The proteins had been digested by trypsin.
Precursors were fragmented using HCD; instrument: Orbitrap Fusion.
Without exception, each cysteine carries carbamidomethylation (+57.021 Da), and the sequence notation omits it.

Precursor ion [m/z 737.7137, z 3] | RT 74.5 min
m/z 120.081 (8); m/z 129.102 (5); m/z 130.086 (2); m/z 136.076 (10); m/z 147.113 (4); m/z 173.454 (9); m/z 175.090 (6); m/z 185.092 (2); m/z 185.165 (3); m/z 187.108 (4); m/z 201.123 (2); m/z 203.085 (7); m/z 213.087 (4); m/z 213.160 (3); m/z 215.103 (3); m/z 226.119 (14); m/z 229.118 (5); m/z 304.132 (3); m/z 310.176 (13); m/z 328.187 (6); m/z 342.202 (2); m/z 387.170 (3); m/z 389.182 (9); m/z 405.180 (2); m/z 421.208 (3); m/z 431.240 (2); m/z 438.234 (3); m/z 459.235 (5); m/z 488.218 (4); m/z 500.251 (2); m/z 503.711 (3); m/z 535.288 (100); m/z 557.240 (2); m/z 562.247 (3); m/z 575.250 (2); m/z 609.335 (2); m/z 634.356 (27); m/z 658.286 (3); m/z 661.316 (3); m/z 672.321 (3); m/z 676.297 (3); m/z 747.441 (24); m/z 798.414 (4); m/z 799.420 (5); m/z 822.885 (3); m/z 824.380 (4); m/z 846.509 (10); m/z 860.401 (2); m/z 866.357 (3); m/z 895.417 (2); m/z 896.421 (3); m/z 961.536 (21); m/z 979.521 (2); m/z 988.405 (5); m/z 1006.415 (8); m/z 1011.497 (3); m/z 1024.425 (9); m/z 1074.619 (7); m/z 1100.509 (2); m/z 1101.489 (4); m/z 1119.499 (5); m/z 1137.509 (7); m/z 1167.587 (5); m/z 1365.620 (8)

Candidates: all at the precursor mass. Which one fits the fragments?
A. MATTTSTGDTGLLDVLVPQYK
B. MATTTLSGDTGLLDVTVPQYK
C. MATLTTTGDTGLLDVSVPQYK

MATTTSTGDTGLLDVLVPQYK, choice A.

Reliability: near certain
Matched peaks:
m/z 129.10: y1-H2O
m/z 130.09: y1-NH3
m/z 136.08: immonium Y
m/z 147.11: y1
m/z 175.09: a2
m/z 185.17: internal VL-CO
m/z 187.11: internal DV-CO
m/z 201.12: internal LD-CO
m/z 203.09: b2
m/z 213.16: internal VL
m/z 215.10: internal DV
m/z 226.12: internal PQ
m/z 229.12: internal LD
m/z 304.13: b3
m/z 310.18: y2
m/z 328.19: internal LDV
m/z 342.20: internal LLD
m/z 387.17: b4-H2O
m/z 389.18: internal PQY
m/z 405.18: b4
m/z 421.21: y3-NH3
m/z 438.23: y3
m/z 488.22: b5-H2O
m/z 535.29: y4
m/z 575.25: b6-H2O
m/z 634.36: y5
m/z 676.30: b7-H2O
m/z 747.44: y6
m/z 846.51: y7
m/z 866.36: b9
m/z 961.54: y8
m/z 1006.42: b11-H2O
m/z 1024.43: b11
m/z 1074.62: y9
m/z 1119.50: b12-H2O
m/z 1137.51: b12
m/z 1365.62: b14